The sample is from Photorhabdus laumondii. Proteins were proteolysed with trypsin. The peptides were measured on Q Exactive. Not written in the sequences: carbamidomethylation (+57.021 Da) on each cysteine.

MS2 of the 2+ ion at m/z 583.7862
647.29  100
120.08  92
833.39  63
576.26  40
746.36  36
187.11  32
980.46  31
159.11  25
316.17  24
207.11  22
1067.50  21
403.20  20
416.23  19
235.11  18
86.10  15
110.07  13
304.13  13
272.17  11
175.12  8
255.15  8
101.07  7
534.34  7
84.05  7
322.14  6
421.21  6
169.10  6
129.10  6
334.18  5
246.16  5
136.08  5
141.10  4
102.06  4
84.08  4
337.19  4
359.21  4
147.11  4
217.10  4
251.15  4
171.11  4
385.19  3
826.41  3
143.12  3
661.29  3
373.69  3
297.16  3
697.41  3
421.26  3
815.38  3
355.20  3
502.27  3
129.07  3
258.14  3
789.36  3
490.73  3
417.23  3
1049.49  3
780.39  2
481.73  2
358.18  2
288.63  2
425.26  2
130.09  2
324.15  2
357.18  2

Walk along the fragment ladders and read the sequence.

The neutral mass calculated from the precursor m/z 583.7862 and charge 2+ is 1165.558 Da.

For the y series, read from the C-terminus and start from water plus a proton (19.018):
y1 175.12: +156.10 = R
y2 272.17: +97.05 = P
y3 359.21: +87.04 = S
y4 416.23: +57.02 = G
y5 576.26: +160.03 = C(+57.02)
y6 647.29: +71.03 = A
y7 746.36: +99.07 = V
y8 833.39: +87.03 = S
y9 980.46: +147.07 = F
y10 1067.50: +87.04 = S
Final y -> MH+: 99.07 = V

The b series is read from the N-terminus and starts from a proton (1.007):
b2 187.11: +186.10 = a gap that fits S + V (order open)
b3 334.18: +147.07 = F
b4 421.21: +87.03 = S

VSFSVACGSPR matches; calculated mass 1165.555 Da.

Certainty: secure, 99%
Annotation: 175.12 y1, 272.17 y2, 359.21 y3, 416.23 y4, 576.26 y5, 288.63 y5++, 647.29 y6, 324.15 y6++, 746.36 y7, 373.69 y7++, 833.39 y8, 980.46 y9, 490.73 y9++, 1067.50 y10, 187.11 b2, 334.18 b3, 421.21 b4, 255.15 y2-NH3, 815.38 y8-H2O, 481.73 y9-H2O++, 1049.49 y10-H2O, 169.10 b2-H2O, 316.17 b3-H2O, 403.20 b4-H2O, 502.27 b5-H2O, 159.11 a2, 143.12 internal VA-CO, 171.11 internal VA, 207.11 internal SF-CO, 217.10 internal SF-H2O, 235.11 internal SF, 258.14 internal SVA, 304.13 internal SFS-H2O, 322.14 internal SFS, 120.08 imm(F), 417.23 y4 M+1